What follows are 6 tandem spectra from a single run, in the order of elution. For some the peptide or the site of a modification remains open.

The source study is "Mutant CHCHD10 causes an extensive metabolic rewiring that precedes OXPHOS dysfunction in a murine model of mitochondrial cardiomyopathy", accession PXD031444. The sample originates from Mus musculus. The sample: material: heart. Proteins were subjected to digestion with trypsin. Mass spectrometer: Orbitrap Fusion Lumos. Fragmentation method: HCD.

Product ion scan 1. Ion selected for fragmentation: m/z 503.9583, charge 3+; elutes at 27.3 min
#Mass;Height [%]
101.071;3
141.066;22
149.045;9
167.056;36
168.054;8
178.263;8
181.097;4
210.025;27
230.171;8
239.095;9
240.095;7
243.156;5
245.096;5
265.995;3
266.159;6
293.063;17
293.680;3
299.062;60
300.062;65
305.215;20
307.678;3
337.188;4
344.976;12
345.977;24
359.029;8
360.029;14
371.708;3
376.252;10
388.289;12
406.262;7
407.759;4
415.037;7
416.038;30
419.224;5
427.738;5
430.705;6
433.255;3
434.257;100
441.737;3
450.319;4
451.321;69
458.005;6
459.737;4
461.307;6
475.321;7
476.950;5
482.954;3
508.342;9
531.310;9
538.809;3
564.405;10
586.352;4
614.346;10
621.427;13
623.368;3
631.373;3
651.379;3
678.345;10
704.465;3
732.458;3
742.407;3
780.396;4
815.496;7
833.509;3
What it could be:
#1 [+304.2071]-EPM[+15.9949]QT[-18.0106]GIK[+304.2071] (leaning)
#2 [+304.2071]-EPM[+15.9949]QT[-18.0106]GLK[+304.2071] (doubtful)
Leucine and isoleucine cannot be told apart here.
Precursor neutral mass: 1508.853 Da
What each peak is (top candidate):
mz,ion
434.257,b1
451.321,y1
305.215,whole tag
621.427,y3
678.345,b3
614.346,b3-CH4SO
564.405,y2
531.310,b2
815.496,y5-NH3
406.262,a1
407.759,y5-H2O^2
704.465,y4
538.809,y7^2
101.071,imm. Q
742.407,b4-CH4SO

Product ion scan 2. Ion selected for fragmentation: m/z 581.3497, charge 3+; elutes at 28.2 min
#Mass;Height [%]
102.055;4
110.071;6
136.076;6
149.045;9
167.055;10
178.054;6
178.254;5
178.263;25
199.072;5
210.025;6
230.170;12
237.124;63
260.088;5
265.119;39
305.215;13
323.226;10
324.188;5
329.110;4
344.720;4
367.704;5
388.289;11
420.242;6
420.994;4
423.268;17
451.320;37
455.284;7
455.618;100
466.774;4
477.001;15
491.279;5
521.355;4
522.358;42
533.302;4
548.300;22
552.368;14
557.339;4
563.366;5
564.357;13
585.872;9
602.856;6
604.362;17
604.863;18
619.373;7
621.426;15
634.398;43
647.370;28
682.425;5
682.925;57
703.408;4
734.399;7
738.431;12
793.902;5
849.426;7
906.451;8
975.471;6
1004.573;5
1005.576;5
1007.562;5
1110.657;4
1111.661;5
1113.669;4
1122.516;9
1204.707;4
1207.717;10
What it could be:
#1 TYIPPK[+304.2071]GETK[+304.2071] (confident)
Molecular formula: C68[13C]14H134N14[15N]4O22; Monoisotopic mass: 1741.0271 Da; Precursor mass error: +0.1 ppm; Intensity explained: 47%; Taxon: Mus musculus; Precursor neutral mass: 1741.027 Da
What each peak is:
mz,ion
455.618,y7^3
237.124,a2
682.925,y7^2
634.398,y6^2
265.119,b2
451.320,y1
552.368,y2
305.215,whole tag
738.431,y4
585.872,y5^2
619.373,internal K[+304.2071]GE
136.076,imm. Y
102.055,imm. E

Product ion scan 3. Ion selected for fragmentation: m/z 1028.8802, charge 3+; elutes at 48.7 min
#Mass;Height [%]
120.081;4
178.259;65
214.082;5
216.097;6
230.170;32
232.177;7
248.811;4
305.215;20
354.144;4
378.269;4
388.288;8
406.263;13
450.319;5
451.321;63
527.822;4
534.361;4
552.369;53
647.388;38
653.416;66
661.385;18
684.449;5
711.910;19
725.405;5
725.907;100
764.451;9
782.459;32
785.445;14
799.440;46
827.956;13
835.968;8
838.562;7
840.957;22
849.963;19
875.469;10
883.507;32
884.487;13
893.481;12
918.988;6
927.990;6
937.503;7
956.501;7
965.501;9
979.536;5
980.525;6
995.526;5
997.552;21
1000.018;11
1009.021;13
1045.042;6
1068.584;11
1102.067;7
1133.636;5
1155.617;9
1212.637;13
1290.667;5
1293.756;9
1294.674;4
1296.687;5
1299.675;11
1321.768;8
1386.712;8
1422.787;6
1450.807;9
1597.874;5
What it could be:
#1 [+304.2071]-TK[+304.2071]SEN[-17.0265]GLEFTSSGSANTETTK[+304.2071] (leaning)
Precursor neutral mass: 3083.619 Da
What each peak is:
mz,ion
725.907,b8^2
653.416,y3
451.321,y1
552.369,y2
799.440,b9^2
782.459,y4
883.507,y5
840.957,b10-H2O^2
997.552,y6
305.215,whole tag
849.963,b10^2
661.385,b7^2
1009.021,b14^2
1212.637,y9
406.263,b1
893.481,b11^2
1000.018,b14-H2O^2
1068.584,y7
1299.675,y10
1450.807,b8
965.501,b13^2
764.451,y4-H2O
1155.617,y8
1321.768,b7
1386.712,y11
956.501,b13-H2O^2
838.562,b2
927.990,b12-H2O^2
980.525,y6-NH3
216.097,internal NT
1133.636,b5-H2O
1597.874,b9
979.536,y6-H2O
527.822,b4^2
378.269,a1
120.081,imm. F
534.361,y2-H2O

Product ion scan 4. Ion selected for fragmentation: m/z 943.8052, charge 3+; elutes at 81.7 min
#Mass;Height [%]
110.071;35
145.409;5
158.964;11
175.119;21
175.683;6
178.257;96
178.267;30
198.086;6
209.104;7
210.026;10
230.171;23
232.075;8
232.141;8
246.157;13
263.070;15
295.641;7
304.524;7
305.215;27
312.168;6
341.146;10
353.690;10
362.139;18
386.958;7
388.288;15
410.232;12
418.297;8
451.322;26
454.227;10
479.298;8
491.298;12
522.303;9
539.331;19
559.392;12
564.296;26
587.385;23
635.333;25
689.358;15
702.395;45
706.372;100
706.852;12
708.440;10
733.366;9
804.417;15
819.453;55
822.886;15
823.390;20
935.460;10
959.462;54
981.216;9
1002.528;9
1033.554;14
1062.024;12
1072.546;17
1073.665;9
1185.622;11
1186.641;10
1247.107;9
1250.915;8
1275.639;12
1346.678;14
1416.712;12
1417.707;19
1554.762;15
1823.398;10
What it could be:
#1 [+304.2071]-WSEPPTC[+57.0215]LHAC[+57.0215]IIPENIMEAR selected as M+1 (confident)
Molecular formula: C117[13C]7H195N31[15N]2O36S3; Monoisotopic mass: 2827.3780 Da; Intensity explained: 28%; Taxon: Mus musculus; Precursor neutral mass: 2828.394 Da (M+1 peak)
What each peak is:
mz,ion
959.462,y8
110.071,imm. H
305.215,whole tag
175.119,y1
1417.707,y12 isotope
1072.546,y9
804.417,b4
689.358,b3-H2O
246.157,y2
706.852,b9^2
1275.639,b8
491.298,b1
1416.712,y12
1185.622,y10
341.146,internal PEN
935.460,b13^2
454.227,internal IPEN
733.366,y6
1002.528,b6

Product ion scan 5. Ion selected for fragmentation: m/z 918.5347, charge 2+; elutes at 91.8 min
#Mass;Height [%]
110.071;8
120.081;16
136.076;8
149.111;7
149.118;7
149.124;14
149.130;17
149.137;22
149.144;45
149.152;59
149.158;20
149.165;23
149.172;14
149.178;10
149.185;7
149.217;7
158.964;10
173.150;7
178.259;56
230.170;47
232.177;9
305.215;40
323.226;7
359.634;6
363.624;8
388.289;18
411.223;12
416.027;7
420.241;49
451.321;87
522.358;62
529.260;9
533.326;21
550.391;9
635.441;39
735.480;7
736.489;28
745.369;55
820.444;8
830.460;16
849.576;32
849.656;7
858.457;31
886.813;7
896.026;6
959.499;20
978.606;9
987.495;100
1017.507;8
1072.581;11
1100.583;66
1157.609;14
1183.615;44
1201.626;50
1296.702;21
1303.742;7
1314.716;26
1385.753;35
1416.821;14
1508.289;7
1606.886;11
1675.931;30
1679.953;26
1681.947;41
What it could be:
#1 [+304.2071]-DID[-18.0106]DLELTLAK[+304.2071] (tentative)
#2 [+304.2071]-DIDD[-18.0106]LELTLAK[+304.2071] (tentative)
The fragments leave the site open.
Precursor neutral mass: 1835.055 Da
What each peak is (top candidate):
mz,ion
987.495,b6
451.321,y1
1100.583,b7
522.358,y2
745.369,b4
1201.626,b8
420.241,b1
1183.615,b8-H2O
305.215,whole tag
635.441,y3
1385.753,b10
849.576,y5
858.457,b5
736.489,y4
1314.716,b9
533.326,b2
1296.702,b9-H2O
959.499,a6
830.460,a5
1416.821,y10
1072.581,a7
1303.742,y9

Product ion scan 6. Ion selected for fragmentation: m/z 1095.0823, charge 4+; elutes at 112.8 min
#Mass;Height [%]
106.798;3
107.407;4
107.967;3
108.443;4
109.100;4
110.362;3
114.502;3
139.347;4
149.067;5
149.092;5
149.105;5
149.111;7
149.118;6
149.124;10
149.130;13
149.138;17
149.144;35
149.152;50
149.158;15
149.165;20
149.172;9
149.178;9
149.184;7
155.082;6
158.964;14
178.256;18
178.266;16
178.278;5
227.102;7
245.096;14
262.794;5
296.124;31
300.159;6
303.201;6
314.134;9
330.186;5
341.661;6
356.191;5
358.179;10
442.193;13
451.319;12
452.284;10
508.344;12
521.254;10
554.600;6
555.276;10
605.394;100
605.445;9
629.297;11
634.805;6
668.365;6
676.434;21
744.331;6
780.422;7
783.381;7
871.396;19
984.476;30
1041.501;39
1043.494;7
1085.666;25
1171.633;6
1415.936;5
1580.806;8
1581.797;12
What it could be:
#1 [+304.2071]-FC[+57.0215]SGDLGPESILPDTQLLDPM[+15.9949]LAEAPTTPLAQAPGK[+304.2071] selected as M+2 (tentative)
#2 [+304.2071]-FC[+57.0215]SGDLGPESILP[+15.9949]DTQLLDPMLAEAPTTPLAQAPGK[+304.2071] selected as M+2 (doubtful)
#3 [+304.2071]-FC[+57.0215]SGDLGPESILPDTQLLDPMLAEAP[+15.9949]TTPLAQAPGK[+304.2071] selected as M+2 (doubtful)
#4 [+304.2071]-FC[+57.0215]SGDLGPESILPDTQLLDP[+15.9949]MLAEAPTTPLAQAPGK[+304.2071] selected as M+2 (doubtful)
The fragments leave the site open.
Taxon: Mus musculus; Precursor neutral mass: 4376.300 Da (M+2 peak)
What each peak is (top candidate):
mz,ion
605.394,y3
1041.501,b7
296.124,internal PES-H2O
984.476,b6
1085.666,y8
676.434,y4
871.396,b5
442.193,internal PDTQ
1581.797,b12 isotope
508.344,y2
451.319,y1
629.297,internal PM[+15.9949]LAEA
358.179,internal PM[+15.9949]L
555.276,internal PDTQL
452.284,b1
314.134,internal PES
1580.806,b12
303.201,y3^2
668.365,internal PDTQLL
300.159,internal PTT